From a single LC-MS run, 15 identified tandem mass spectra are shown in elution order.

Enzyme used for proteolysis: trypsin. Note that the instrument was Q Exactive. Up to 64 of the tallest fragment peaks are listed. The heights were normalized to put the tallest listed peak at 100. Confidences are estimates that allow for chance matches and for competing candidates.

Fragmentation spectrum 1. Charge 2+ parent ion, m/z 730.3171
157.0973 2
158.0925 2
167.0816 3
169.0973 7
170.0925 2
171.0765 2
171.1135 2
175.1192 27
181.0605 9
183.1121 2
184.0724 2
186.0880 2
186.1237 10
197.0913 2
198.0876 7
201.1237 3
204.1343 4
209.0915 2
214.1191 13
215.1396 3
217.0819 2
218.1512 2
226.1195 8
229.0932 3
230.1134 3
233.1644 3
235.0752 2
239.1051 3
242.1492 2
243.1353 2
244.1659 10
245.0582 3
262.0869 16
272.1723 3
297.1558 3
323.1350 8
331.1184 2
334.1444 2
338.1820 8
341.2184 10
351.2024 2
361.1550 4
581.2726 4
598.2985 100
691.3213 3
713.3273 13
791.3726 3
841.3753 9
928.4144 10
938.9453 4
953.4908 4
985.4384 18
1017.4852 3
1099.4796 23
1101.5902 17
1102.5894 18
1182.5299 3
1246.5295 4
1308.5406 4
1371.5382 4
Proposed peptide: VNM[Oxidation]NGSQDPYYR (0.99)
Modifications: oxidation on M3; Calculated monoisotopic mass: 1458.6198 Da; Measured neutral mass: 1458.620 Da; Order taken from the database: V1-N2, P9-Y10
Fragment annotation: y4 = 598.2985, y1 = 175.1192, y9 = 1099.4796, y8 = 985.4384, internal NM[Oxidation] = 262.0869, b2 = 214.1191, y5 = 713.3273, y7 = 928.4144, a2 = 186.1237, y6 = 841.3753, y2 = 338.1820, b3 = 361.1550, y4-NH3 = 581.2726, y10 = 1246.5295, b3-CH4SO = 297.1558, y1-NH3 = 158.0925, b2-NH3 = 197.0913

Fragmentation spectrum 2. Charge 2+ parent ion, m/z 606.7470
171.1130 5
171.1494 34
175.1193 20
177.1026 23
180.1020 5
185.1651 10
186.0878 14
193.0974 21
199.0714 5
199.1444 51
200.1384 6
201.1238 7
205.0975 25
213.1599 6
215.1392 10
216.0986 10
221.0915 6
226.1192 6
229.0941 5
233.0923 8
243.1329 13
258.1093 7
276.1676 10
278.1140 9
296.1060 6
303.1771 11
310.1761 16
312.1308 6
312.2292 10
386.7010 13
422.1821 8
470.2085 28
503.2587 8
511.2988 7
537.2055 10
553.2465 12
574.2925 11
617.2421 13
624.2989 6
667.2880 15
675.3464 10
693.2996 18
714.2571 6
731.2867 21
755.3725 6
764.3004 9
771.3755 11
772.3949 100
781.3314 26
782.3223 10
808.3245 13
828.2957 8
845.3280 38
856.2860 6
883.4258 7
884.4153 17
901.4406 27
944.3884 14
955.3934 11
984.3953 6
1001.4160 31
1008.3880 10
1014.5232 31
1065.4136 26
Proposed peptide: FGYNNM[Oxidation]C[Carbamidomethyl]YK (0.99)
Modifications: oxidation on M6 and carbamidomethylation on C7; Calculated monoisotopic mass: 1211.4740 Da; Measured neutral mass: 1211.479 Da; Order taken from the database: Y8-K9
Fragment annotation: y6 = 845.3280, y8-CH4SO = 1001.4160, y3 = 470.2085, y6-CH4SO = 781.3314, y8 = 1065.4136, b2 = 205.0975, a2 = 177.1026, y5 = 731.2867, y2 = 310.1761, y5-CH4SO = 667.2880, y7-CH4SO = 944.3884, y4 = 617.2421, y4-CH4SO = 553.2465, y7 = 1008.3880, y6-NH3 = 828.2957, y5-NH3 = 714.2571

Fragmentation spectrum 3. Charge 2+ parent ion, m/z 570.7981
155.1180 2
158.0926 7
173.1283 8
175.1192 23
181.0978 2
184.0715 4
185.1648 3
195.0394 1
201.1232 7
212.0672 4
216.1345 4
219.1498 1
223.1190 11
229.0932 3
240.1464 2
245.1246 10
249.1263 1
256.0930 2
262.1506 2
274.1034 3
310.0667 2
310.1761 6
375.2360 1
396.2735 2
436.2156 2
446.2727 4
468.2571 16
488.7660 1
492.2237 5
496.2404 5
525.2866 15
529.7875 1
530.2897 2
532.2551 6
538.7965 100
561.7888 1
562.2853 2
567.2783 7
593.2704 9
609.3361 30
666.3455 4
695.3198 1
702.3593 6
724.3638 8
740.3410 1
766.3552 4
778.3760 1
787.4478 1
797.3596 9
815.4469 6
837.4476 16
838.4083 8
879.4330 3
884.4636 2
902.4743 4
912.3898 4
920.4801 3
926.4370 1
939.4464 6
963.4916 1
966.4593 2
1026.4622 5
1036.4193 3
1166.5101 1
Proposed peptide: M[Oxidation]RLDYALSR (0.99)
Modifications: oxidation on M1; Calculated monoisotopic mass: 1139.5757 Da; Measured neutral mass: 1139.582 Da; Order taken from the database: M1-R2
Fragment annotation: parent-CH4SO(2+) = 538.7965, y5 = 609.3361, y1 = 175.1192, y7 = 837.4476, b4-CH4SO = 468.2571, y2-NH3 = 245.1246, y6 = 724.3638, y1-NH3 = 158.0926, b7-CH4SO = 815.4469, b6-CH4SO = 702.3593, b4 = 532.2551, y4 = 446.2727, b6 = 766.3552, b8-CH4SO = 902.4743, b7 = 879.4330, b2-CH4SO = 240.1464, y2 = 262.1506, parent-NH3(2+) = 562.2853, b5 = 695.3198, parent-H2O(2+) = 561.7888, y3 = 375.2360, y8-NH3(2+) = 488.7660

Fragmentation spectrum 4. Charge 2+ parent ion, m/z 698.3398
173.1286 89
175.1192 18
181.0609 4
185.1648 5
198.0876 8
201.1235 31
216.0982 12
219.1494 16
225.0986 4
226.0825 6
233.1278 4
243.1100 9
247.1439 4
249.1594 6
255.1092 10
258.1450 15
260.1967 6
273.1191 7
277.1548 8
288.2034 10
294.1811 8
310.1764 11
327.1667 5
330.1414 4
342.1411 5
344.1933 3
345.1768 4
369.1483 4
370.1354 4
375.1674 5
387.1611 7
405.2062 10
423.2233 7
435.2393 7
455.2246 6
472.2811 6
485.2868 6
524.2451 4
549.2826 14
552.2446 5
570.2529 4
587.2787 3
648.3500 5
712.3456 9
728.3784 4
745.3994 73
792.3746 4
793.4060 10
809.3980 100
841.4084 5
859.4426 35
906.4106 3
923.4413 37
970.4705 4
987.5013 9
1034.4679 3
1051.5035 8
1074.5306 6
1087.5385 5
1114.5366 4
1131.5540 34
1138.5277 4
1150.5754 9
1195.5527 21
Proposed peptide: SIGSQNPYNM[Oxidation]IR (0.98)
Modifications: oxidation on M10; Calculated monoisotopic mass: 1394.6612 Da; Measured neutral mass: 1394.665 Da; Order taken from the database: S1-I2
Fragment annotation: y6 = 809.3980, a2 = 173.1286, y6-CH4SO = 745.3994, y7 = 923.4413, y7-CH4SO = 859.4426, y10-CH4SO = 1131.5540, b2 = 201.1235, y10 = 1195.5527, y1 = 175.1192, b3 = 258.1450, y4 = 549.2826, internal SQ = 216.0982, y6(2+) = 405.2062, y2 = 288.2034, internal GSQ-H2O = 255.1092, y8-CH4SO = 987.5013, internal QN = 243.1100, y5 = 712.3456, y8 = 1051.5035, internal SQ-H2O = 198.0876, internal GSQ = 273.1191, y3 = 435.2393, internal GSQN = 387.1611, b5-H2O = 455.2246, y9-CH4SO = 1074.5306, y4-CH4SO = 485.2868, y5-CH4SO = 648.3500, b4-H2O = 327.1667, internal NPY = 375.1674, y6-NH3 = 792.3746, b6-NH3 = 570.2529, y9 = 1138.5277, b4 = 345.1768, internal SQN = 330.1414, y8-NH3 = 1034.4679, y7-NH3 = 906.4106, b6 = 587.2787

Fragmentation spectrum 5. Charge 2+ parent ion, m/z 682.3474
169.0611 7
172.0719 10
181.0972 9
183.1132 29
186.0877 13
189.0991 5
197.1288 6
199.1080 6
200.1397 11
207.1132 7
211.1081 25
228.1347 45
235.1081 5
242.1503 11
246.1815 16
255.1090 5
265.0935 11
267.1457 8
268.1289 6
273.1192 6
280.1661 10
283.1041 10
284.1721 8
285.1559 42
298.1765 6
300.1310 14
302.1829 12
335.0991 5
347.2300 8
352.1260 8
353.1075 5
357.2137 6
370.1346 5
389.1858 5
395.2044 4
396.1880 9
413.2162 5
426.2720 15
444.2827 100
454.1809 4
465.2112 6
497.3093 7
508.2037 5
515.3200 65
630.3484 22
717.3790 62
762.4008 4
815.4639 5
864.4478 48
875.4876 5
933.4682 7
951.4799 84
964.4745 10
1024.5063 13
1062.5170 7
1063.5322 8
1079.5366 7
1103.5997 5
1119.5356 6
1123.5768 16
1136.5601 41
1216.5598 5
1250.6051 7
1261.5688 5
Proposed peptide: LNGQSFSDAPTVK (0.99)
Modifications: none; Calculated monoisotopic mass: 1362.6779 Da; Measured neutral mass: 1362.680 Da; Order taken from the database: V12-K13
Fragment annotation: y4 = 444.2827, y9 = 951.4799, y5 = 515.3200, y7 = 717.3790, y8 = 864.4478, b2 = 228.1347, b3 = 285.1559, y11 = 1136.5601, b2-NH3 = 211.1081, y6 = 630.3484, y2 = 246.1815, y4-H2O = 426.2720, internal NGQ = 300.1310, internal GQ = 186.0877, a2 = 200.1397, internal NG = 172.0719, internal PTV-H2O = 280.1661, b4-NH3 = 396.1880, internal PT-H2O = 181.0972, y3 = 347.2300, b3-H2O = 267.1457, internal SF-CO = 207.1132, y5-H2O = 497.3093, y10-NH3 = 1062.5170, y12 = 1250.6051, y10 = 1079.5366, y9-H2O = 933.4682, b3-NH3 = 268.1289, internal PTV = 298.1765, y11-NH3 = 1119.5356, internal GQS = 273.1192, internal PT = 199.1080, internal GQS-H2O = 255.1090, internal SF = 235.1081, b4 = 413.2162, b4-H2O = 395.2044

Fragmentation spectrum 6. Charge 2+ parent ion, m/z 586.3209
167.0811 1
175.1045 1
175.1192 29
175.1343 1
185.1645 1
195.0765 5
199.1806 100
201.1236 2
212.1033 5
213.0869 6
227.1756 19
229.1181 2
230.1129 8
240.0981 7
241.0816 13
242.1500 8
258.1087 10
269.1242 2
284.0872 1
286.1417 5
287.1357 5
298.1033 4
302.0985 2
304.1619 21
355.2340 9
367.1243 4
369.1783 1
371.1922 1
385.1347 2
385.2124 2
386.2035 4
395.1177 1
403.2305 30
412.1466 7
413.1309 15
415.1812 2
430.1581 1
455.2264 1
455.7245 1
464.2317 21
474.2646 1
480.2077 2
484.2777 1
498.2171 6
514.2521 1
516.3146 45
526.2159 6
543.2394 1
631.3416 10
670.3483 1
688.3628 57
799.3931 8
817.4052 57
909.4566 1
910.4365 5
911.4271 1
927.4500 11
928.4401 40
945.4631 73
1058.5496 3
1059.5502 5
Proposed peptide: LIQEGDIVER (0.99)
Modifications: none; Calculated monoisotopic mass: 1170.6245 Da; Measured neutral mass: 1170.627 Da; Order taken from the database: none
Fragment annotation: a2 = 199.1806, y8 = 945.4631, y7 = 817.4052, y6 = 688.3628, y4 = 516.3146, y8-NH3 = 928.4401, y3 = 403.2305, y1 = 175.1192, y8-H2O(2+) = 464.2317, y2 = 304.1619, b2 = 227.1756, y8-H2O = 927.4500, internal QE = 258.1087, y5 = 631.3416, b3 = 355.2340, internal IQ = 242.1500, y7-H2O = 799.3931, internal QE-CO = 230.1129, internal QE-H2O = 240.0981, y2-NH3 = 287.1357, internal GDI = 286.1417, y3-NH3 = 386.2035, y9 = 1058.5496, internal DI = 229.1181, internal EGDI = 415.1812, internal EGD = 302.0985, internal DI-CO = 201.1236, y6-H2O = 670.3483, internal IQE = 371.1922, internal QEGD = 430.1581, b4 = 484.2777, internal EGD-H2O = 284.0872

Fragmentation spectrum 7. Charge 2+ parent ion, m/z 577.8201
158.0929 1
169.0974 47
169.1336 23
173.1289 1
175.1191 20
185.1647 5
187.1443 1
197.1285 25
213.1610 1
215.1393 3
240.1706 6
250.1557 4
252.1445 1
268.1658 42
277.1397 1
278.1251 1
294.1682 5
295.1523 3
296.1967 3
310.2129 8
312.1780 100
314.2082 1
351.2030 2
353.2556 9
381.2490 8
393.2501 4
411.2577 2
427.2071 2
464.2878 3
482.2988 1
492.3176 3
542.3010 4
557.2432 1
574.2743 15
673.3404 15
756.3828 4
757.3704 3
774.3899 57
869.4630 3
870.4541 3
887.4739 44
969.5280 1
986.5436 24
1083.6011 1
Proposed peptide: APVITVFDHR (0.99)
Modifications: none; Calculated monoisotopic mass: 1153.6244 Da; Measured neutral mass: 1153.626 Da; Order taken from the database: none
Fragment annotation: y2 = 312.1780, y6 = 774.3899, b2 = 169.0974, y7 = 887.4739, b3 = 268.1658, internal PV = 197.1285, y8 = 986.5436, internal PV-CO = 169.1336, y1 = 175.1191, y5 = 673.3404, y4 = 574.2743, a4 = 353.2556, b4 = 381.2490, internal PVI = 310.2129, a3 = 240.1706, y2-H2O = 294.1682, internal VI-CO = 185.1647, b3-H2O = 250.1557, y9(2+) = 542.3010, y6-H2O = 756.3828, b5-H2O = 464.2878, internal IT = 215.1393, internal VIT-H2O = 296.1967, y2-NH3 = 295.1523, y7-H2O = 869.4630, y6-NH3 = 757.3704, y7-NH3 = 870.4541, y3 = 427.2071, internal PVIT = 411.2577, internal VIT = 314.2082, internal VI = 213.1610, y9 = 1083.6011, internal IT-CO = 187.1443, b5 = 482.2988, y1-NH3 = 158.0929, y4-NH3 = 557.2432

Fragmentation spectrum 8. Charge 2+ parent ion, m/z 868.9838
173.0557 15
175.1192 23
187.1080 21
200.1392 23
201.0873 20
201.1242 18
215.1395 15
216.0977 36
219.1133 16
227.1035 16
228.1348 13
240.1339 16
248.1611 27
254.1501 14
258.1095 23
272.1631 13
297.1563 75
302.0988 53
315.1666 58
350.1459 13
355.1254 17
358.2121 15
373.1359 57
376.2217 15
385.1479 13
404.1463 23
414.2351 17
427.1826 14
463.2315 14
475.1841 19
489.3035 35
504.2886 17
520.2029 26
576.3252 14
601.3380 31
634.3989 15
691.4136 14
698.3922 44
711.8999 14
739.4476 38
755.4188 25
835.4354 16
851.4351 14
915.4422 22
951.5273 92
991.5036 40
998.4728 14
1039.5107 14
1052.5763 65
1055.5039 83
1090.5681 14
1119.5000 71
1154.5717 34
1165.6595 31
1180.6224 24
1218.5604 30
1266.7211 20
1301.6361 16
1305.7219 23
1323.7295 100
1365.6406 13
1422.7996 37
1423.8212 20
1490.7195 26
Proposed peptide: VSQVGTLTPDHIIQTK (0.99)
Modifications: none; Calculated monoisotopic mass: 1735.9468 Da; Measured neutral mass: 1735.953 Da; Order taken from the database: V1-S2, G5-T6, P9-D10, H11-I12, T15-K16
Fragment annotation: y12 = 1323.7295, y8 = 951.5273, b3-H2O = 297.1563, y9 = 1052.5763, b3 = 315.1666, y6 = 739.4476, y13 = 1422.7996, y4 = 489.3035, y10 = 1165.6595, y2 = 248.1611, y12-H2O = 1305.7219, b2 = 187.1080, b4 = 414.2351, y3 = 376.2217, y3-H2O = 358.2121, internal GTL-H2O = 254.1501, internal PDHI = 463.2315, y13(2+) = 711.8999, internal GTL = 272.1631, internal PDH = 350.1459

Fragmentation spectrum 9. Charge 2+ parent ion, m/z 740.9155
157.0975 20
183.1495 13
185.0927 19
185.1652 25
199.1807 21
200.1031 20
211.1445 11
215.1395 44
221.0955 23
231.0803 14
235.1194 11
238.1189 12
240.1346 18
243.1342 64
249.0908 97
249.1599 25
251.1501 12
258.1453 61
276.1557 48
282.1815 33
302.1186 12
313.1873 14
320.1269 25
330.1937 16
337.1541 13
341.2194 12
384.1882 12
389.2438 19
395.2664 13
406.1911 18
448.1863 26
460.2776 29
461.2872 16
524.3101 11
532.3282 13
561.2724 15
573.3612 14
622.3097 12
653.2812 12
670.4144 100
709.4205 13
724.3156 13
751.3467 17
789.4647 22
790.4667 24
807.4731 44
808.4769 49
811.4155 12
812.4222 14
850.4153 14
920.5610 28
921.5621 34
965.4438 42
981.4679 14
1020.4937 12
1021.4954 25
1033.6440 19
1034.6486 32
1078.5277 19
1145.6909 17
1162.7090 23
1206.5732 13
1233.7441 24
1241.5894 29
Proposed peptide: M[Oxidation]TAQLIHPIAIEK (0.99)
Modifications: oxidation on M1; Calculated monoisotopic mass: 1479.8119 Da; Measured neutral mass: 1479.816 Da; Order taken from the database: M1-T2, E12-K13
Fragment annotation: y6 = 670.4144, b2 = 249.0908, y2-H2O = 258.1453, y2 = 276.1557, y7 = 807.4731, internal PIA = 282.1815, y4 = 460.2776, y8 = 920.5610, b4 = 448.1863, b3 = 320.1269, a2 = 221.0955, y7-H2O = 789.4647, b2-CH4SO = 185.0927, y9 = 1033.6440, y3 = 389.2438, internal LIHP = 461.2872, b5 = 561.2724, internal AQL = 313.1873, b2-H2O = 231.0803, y5 = 573.3612, internal PIAI = 395.2664, b4-CH4SO = 384.1882, b3-H2O = 302.1186, b7 = 811.4155, internal PIAIE = 524.3101

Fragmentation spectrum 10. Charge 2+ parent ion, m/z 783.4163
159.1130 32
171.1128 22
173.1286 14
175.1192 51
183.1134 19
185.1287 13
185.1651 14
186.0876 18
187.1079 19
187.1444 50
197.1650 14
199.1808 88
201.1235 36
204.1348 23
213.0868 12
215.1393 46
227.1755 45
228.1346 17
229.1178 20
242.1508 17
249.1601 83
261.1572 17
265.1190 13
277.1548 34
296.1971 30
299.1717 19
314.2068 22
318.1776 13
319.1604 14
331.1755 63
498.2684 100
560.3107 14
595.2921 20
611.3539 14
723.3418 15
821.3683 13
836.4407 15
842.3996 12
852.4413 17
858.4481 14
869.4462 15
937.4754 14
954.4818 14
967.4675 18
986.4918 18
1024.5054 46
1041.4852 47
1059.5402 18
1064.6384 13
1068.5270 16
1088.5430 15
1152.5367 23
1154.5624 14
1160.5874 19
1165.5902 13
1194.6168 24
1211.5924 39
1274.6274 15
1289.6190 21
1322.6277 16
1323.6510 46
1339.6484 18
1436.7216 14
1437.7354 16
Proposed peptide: LIQGLGDEEIPPER (0.99)
Modifications: none; Calculated monoisotopic mass: 1564.8097 Da; Measured neutral mass: 1564.818 Da; Order taken from the database: G6-E9, P11-E13
Fragment annotation: y4 = 498.2684, a2 = 199.1808, y1 = 175.1192, y9 = 1041.4852, b2 = 227.1755, y11 = 1211.5924, internal IQG = 299.1717, y12 = 1339.6484, internal GLG = 228.1346, y12-NH3 = 1322.6277, y10 = 1154.5624, y5 = 611.3539

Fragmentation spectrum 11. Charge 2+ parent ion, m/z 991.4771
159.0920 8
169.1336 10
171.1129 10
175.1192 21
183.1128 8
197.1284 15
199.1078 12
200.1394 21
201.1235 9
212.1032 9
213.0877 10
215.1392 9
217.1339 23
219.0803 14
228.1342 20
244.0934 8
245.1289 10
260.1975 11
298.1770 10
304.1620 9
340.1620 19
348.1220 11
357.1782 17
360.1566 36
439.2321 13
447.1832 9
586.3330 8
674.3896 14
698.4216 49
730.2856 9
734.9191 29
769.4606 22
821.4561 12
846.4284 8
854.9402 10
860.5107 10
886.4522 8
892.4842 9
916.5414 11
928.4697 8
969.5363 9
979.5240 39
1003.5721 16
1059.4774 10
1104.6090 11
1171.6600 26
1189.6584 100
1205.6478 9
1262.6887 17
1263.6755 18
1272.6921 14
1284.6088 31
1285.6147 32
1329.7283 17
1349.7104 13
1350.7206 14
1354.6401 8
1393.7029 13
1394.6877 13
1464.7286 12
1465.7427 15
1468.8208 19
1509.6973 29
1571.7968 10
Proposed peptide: DGTPFDSGTTSFAPNQVIK (0.99)
Modifications: none; Calculated monoisotopic mass: 1980.9429 Da; Measured neutral mass: 1980.940 Da; Order taken from the database: D1-T3, P4-F5, P14-V17, I18-K19
Fragment annotation: y6 = 698.4216, y7 = 769.4606, y12 = 1262.6887, y9 = 1003.5721, y14 isotope = 1465.7427, y13 isotope = 1350.7206, y13 = 1349.7104, y14 = 1464.7286, y2 = 260.1975, y10 = 1104.6090, y8 = 916.5414, y16(2+) = 854.9402, y11 = 1205.6478, y16-NH3(2+) = 846.4284

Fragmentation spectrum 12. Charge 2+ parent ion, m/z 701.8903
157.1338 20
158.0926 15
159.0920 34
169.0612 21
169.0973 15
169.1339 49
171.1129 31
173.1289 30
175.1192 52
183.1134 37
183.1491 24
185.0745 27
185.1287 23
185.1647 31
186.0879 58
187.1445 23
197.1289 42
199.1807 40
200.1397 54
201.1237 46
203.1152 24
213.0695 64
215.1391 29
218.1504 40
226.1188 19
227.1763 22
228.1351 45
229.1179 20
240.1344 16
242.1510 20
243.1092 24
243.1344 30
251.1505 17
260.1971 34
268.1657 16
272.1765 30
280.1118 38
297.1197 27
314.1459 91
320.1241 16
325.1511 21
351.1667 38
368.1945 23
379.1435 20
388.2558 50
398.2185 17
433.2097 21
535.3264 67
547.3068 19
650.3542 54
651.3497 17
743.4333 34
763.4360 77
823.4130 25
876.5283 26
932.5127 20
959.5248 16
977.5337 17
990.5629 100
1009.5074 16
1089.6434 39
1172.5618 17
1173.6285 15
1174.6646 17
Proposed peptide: ANQVNIIDFGLAK (0.99)
Modifications: none; Calculated monoisotopic mass: 1401.7616 Da; Measured neutral mass: 1401.766 Da; Order taken from the database: A1-N2, G10-L11, A12-K13
Fragment annotation: y9 = 990.5629, b3 = 314.1459, y7 = 763.4360, y5 = 535.3264, b2 = 186.0879, y2-H2O = 200.1397, y6 = 650.3542, y4 = 388.2558, y2-NH3 = 201.1237, y2 = 218.1504, y10 = 1089.6434, b3-NH3 = 297.1197, y8 = 876.5283, internal IDFG = 433.2097, b2-NH3 = 169.0612, internal GLA = 242.1510, internal DFG = 320.1241, a2 = 158.0926

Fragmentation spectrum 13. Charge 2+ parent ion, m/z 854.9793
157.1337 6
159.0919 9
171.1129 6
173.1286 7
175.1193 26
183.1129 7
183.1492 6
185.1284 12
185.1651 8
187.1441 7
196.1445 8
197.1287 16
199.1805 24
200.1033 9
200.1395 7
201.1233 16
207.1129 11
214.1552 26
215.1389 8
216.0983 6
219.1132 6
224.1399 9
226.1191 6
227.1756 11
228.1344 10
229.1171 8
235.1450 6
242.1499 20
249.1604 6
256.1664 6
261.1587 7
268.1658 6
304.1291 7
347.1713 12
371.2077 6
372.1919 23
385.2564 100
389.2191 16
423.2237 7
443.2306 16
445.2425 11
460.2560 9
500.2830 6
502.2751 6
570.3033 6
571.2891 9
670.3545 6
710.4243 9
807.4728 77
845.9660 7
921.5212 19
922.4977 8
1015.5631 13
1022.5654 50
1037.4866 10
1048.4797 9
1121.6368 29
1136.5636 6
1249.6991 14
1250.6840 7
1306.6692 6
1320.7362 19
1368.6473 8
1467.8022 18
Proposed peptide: QLFAQVTNPPIDPLR (0.99)
Modifications: none; Calculated monoisotopic mass: 1707.9308 Da; Measured neutral mass: 1707.944 Da; Order taken from the database: Q1-L2, P10-I11, P13-L14
Fragment annotation: y3 = 385.2564, y7 = 807.4728, y9 = 1022.5654, y10 = 1121.6368, y1 = 175.1193, a2 = 214.1552, b3-NH3 = 372.1919, b2 = 242.1499, y8 = 921.5212, y12 = 1320.7362, y13 = 1467.8022, b3 = 389.2191, b4-NH3 = 443.2306, internal VT = 201.1233, y11 = 1249.6991, internal FAQ = 347.1713, internal QV = 228.1344, b5-NH3 = 571.2891, internal AQ = 200.1033, b4 = 460.2560, y6 = 710.4243, b2-H2O = 224.1399, internal ID = 229.1171, internal VT-CO = 173.1286, internal PPID = 423.2237, internal LF = 261.1587, internal VT-H2O = 183.1129, internal QV-CO = 200.1395, parent-H2O(2+) = 845.9660, b6-NH3 = 670.3545, y4 = 500.2830, b5-H2O = 570.3033, b3-H2O = 371.2077, internal TN = 216.0983, b12-H2O = 1306.6692, internal FA = 219.1132

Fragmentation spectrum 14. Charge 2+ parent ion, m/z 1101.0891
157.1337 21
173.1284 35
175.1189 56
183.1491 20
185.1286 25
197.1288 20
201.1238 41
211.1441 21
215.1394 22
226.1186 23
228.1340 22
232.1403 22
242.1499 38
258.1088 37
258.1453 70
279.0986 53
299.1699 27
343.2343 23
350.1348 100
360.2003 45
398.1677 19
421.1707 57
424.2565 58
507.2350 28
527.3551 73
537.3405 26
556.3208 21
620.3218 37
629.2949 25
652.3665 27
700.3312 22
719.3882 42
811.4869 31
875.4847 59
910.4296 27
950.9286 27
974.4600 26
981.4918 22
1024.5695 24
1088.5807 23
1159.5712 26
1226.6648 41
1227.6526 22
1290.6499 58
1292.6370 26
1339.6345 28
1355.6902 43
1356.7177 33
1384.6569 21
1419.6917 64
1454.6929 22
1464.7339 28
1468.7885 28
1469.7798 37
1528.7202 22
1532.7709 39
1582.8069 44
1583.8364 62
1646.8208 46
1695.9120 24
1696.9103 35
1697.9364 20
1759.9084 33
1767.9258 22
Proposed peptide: TVGIALNLESDNVGVVLM[Oxidation]GAGR (0.99)
Modifications: oxidation on M18; Calculated monoisotopic mass: 2200.1522 Da; Measured neutral mass: 2200.164 Da; Order taken from the database: T1-V2, I4-A5, S10-D11, N12-V13, G14-V15, G19-A20
Fragment annotation: b3 = 258.1453, y14 = 1419.6917, y9 = 875.4847, b5-H2O = 424.2565, y13 = 1290.6499, y1 = 175.1189, y16 = 1646.8208, y4 = 360.2003, y14-CH4SO = 1355.6902, y7 = 719.3882, b2 = 201.1238, y15 = 1532.7709, internal GIA = 242.1499, y6 = 620.3218, a2 = 173.1284, y17-CH4SO isotope = 1696.9103, y17 = 1759.9084, y5 = 507.2350, b7-NH3 = 652.3665, internal ALN = 299.1699, b6-H2O = 537.3405, y17-CH4SO = 1695.9120, y11 = 1088.5807, y2 = 232.1403, y6-CH4SO = 556.3208

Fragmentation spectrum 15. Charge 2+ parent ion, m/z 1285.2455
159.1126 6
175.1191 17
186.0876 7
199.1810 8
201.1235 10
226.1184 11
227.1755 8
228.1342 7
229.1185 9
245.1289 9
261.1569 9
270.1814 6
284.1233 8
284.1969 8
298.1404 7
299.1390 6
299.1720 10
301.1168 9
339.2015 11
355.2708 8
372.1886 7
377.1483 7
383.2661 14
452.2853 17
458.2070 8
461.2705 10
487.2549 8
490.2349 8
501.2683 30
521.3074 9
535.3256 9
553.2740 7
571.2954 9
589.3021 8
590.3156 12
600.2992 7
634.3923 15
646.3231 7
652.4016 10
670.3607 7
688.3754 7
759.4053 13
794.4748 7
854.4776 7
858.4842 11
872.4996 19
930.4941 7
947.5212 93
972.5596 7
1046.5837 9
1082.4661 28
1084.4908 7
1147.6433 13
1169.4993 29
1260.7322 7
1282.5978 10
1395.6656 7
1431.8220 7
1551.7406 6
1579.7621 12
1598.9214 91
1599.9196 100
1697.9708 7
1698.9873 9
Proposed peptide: LLGVLSM[Oxidation]AAVPAGLITVPFIESINK (0.99)
Modifications: oxidation on M7; Calculated monoisotopic mass: 2568.4601 Da; Measured neutral mass: 2568.476 Da; Order taken from the database: L5-A9, P11-L14, P18-I20, S22-I23, N24-K25
Fragment annotation: y15 isotope = 1599.9196, y8 = 947.5212, y15 = 1598.9214, b9 = 872.4996, internal PAGLI = 452.2853, b4 = 383.2661, y10 = 1147.6433, y5 = 590.3156, internal AAVP = 339.2015, internal PAG = 226.1184, y4 = 461.2705, y2 = 261.1569, y16 isotope = 1698.9873, y9 = 1046.5837, internal PFIE = 487.2549, b3 = 284.1969, a2 = 199.1810, b2 = 227.1755, a4 = 355.2708, y11 = 1260.7322, internal SM[Oxidation]AA = 377.1483, b9-H2O = 854.4776, y8-NH3 = 930.4941, y16 = 1697.9708, internal LGV = 270.1814